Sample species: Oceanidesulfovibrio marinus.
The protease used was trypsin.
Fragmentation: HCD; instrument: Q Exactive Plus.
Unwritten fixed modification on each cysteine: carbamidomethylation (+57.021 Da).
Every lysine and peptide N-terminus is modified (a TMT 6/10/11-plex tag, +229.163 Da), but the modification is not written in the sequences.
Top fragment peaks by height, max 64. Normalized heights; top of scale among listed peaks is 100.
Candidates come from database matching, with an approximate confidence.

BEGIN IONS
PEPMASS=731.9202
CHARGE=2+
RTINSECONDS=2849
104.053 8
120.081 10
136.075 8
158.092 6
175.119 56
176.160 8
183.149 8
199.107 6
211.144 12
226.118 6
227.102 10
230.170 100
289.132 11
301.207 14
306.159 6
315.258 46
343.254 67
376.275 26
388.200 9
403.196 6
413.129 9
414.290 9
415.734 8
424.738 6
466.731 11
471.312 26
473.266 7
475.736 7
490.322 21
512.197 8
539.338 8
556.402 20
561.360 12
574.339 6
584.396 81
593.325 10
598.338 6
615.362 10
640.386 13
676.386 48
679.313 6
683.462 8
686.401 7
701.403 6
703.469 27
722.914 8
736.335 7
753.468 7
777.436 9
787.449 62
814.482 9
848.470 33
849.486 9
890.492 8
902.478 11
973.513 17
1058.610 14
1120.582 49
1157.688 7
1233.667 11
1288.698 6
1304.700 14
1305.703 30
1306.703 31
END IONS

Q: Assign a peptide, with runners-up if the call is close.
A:
* IFADTAPIVMR (0.99)

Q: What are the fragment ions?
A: 230.17: intact tag; 343.25: b1; 787.45: y7; 175.12: y1; 1120.58: y10; 676.39: b4; 315.26: a1; 848.47: b6; 490.32: b2; 973.51: y9; 1058.61: b8; 561.36: b3; 211.14: int. PI; 902.48: y8; 289.13: y2-17; 120.08: imm(F); 615.36: y5; 777.44: b5; 388.20: y3-17; 104.05: imm(M); 183.15: int. PI-28; 722.91: parent-18^2+; 686.40: y6; 598.34: y5-17; 158.09: y1-17; 306.16: y2

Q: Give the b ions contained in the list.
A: b1, b2, b3, b4, b5, b6 and b8.

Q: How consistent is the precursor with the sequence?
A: The error is +2.9 ppm, given a calculated m/z of 731.9181.

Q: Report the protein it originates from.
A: succinate dehydrogenase (E8L03_11955, A0ABX6NIT3), residues 88 to 98 (other genes whose proteins hold it: 1).

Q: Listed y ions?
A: y1, y2, y5, y6, y7, y8, y9 and y10.